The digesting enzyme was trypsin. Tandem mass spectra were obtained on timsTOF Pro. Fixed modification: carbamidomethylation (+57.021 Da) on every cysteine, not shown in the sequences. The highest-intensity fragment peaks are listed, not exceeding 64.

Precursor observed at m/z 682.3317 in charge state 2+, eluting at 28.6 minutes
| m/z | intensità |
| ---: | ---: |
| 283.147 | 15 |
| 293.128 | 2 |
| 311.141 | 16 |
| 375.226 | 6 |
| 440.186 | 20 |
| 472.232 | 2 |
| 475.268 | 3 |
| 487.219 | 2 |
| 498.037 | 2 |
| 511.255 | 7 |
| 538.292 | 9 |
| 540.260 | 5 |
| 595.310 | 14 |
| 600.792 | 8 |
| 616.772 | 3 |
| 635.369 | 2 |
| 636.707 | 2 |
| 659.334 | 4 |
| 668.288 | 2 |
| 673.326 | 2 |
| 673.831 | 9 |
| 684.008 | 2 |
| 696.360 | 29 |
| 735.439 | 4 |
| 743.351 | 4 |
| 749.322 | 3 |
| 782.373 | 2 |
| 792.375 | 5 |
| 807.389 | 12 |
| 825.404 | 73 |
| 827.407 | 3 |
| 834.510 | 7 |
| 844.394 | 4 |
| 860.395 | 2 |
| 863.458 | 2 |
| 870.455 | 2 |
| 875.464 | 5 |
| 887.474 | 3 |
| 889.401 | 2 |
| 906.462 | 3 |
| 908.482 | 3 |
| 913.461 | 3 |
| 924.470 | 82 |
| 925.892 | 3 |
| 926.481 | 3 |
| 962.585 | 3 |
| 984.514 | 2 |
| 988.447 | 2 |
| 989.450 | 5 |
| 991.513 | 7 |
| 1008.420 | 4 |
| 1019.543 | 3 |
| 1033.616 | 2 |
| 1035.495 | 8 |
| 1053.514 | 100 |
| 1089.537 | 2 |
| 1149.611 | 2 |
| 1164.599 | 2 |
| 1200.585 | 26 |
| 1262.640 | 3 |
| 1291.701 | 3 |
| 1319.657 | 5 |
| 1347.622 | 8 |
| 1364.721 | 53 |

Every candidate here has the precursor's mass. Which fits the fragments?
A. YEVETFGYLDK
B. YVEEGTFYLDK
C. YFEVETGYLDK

The peptide is YFEVETGYLDK (C). Matches (b and y ions) = 5 for A, 4 for B and 12 for C.

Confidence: 0.99
Fragment matches: 1053.514 = y9; 924.470 = y8; 825.404 = y7; 696.360 = y6; 1200.585 = y10; 440.186 = b3; 311.141 = b2; 283.147 = a2; 595.310 = y5; 807.389 = y7-H2O; 538.292 = y4; 600.792 = y10 2+; 1035.495 = y9-H2O; 375.226 = y3; 906.462 = y8-H2O; 293.128 = b2-H2O; 668.288 = b5; 673.326 = precursor-H2O 2+